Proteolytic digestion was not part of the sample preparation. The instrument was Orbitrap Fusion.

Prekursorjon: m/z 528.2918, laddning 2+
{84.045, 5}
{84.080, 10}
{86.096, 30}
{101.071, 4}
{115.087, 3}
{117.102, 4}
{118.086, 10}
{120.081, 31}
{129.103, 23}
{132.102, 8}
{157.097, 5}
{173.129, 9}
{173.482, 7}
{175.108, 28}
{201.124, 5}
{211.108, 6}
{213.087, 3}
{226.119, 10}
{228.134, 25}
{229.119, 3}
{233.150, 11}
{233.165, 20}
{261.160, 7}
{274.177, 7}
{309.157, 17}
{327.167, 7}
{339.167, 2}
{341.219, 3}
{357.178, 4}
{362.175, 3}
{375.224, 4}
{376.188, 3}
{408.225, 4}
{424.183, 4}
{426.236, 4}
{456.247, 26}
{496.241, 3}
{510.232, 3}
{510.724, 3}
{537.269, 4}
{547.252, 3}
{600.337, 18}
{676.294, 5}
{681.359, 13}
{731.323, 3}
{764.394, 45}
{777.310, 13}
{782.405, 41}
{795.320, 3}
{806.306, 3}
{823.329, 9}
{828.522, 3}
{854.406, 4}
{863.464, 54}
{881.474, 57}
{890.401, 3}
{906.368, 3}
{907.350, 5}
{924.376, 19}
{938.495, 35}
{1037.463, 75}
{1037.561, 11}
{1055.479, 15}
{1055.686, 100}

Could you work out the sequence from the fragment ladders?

The precursor sits at m/z 528.2918 with charge 2+, so the neutral mass is 1054.569 Da.

y series | from C-terminus | start H2O + H+ (19.018):
y1 118.086: +99.068 = V
y2 175.108: +57.022 = G
y3 274.177: +99.069 = V
y4 375.224: +101.047 = T
y6 600.337: +225.113 = a gap that could be P + Q
Gap between the last y ion and the whole peptide (MH+): 455.24 = an open gap

For the b series, read from the N-terminus and start from a proton (1.007):
b2 228.134: +227.127 = a gap that could be A + R, or L/I + N, or Q + V
b3 341.219: +113.085 = L/I
b4 456.247: +115.028 = D
b6 681.359: +225.112 = a gap that could be P + Q
b7 782.405: +101.046 = T
b8 881.474: +99.069 = V
b9 938.495: +57.021 = G
From the end of the b ladder to the whole peptide (MH+, less water): 99.07 = V

Putting the steps together: {227.127}LD{225.112}TVGV. This is not a full sequence. I and L are not distinguished.

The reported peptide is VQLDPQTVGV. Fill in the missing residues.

VQ weighs 227.127, for the gap of 227.127.
PQ weighs 225.111, for the gap of 225.112.
The whole peptide comes to 1054.566 Da, against 1054.569 measured.

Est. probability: 99%
Marked peaks: 84.05 Imm-Q-NH3; 86.10 Imm-L/I; 101.07 Imm-Q; 118.09 y1; 157.10 y2-H2O; 173.13 int(TV-CO); 175.11 y2; 201.12 int(TV); 211.11 b2-NH3; 213.09 int(DP); 226.12 int(PQ); 228.13 b2; 229.12 int(LD); 274.18 y3; 309.16 int(PQT-H2O); 327.17 int(PQT); 341.22 b3; 357.18 int(QLD); 375.22 y4; 426.24 int(PQTV); 456.25 b4; 600.34 y6; 681.36 b6; 764.39 b7-H2O; 782.41 b7; 863.46 b8-H2O; 881.47 b8; 938.50 b9
Probably mixed in: FLDGNEM(ox)TL, charge 2, m/z 528.24; its peaks: 132.10 y1; 233.15 y2; 261.16 b2; 376.19 b3; 547.25 b5; 676.29 b6; 795.32 y7; 823.33 b7; 924.38 b8